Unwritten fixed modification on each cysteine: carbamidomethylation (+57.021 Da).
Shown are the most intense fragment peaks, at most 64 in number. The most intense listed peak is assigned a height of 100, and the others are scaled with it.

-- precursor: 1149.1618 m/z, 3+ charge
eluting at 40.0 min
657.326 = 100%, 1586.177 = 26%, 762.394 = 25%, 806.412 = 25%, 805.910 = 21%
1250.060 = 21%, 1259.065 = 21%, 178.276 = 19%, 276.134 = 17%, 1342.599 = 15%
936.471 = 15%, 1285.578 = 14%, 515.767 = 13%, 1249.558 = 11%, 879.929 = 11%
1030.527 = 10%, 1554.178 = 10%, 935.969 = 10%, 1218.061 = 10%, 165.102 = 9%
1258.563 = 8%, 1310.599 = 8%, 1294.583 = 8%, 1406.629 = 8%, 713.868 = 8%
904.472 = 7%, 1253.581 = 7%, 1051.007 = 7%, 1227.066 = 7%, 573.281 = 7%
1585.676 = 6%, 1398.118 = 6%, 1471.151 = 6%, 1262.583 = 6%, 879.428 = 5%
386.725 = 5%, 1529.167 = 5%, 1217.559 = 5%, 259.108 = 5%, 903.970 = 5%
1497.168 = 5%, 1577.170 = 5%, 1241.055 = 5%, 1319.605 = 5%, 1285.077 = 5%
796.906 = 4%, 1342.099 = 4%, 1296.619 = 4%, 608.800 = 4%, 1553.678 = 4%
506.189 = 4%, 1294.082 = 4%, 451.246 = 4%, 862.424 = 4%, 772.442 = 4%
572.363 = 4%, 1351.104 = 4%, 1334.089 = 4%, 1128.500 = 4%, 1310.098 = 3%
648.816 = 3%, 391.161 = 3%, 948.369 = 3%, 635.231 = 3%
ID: no reliable match
Observed mass: 3444.464 Da

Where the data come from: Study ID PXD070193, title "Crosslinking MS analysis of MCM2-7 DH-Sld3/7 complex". Sample organism: Saccharomyces cerevisiae. Crosslinking mass spectrometry was used to check the 3D organisation of the phosphorylated MCM2-7 double hexamer bound to Sld3-Sld7, especially the flexible Sld3/7 regions, in support of cryo-EM models. A single BS3-crosslinked preparation was digested and fractionated by size exclusion chromatography, and each fraction was analysed by LC-MS/MS, with some fractions injected twice. Cleaved with trypsin. The mass spectrometer was Orbitrap Fusion Lumos.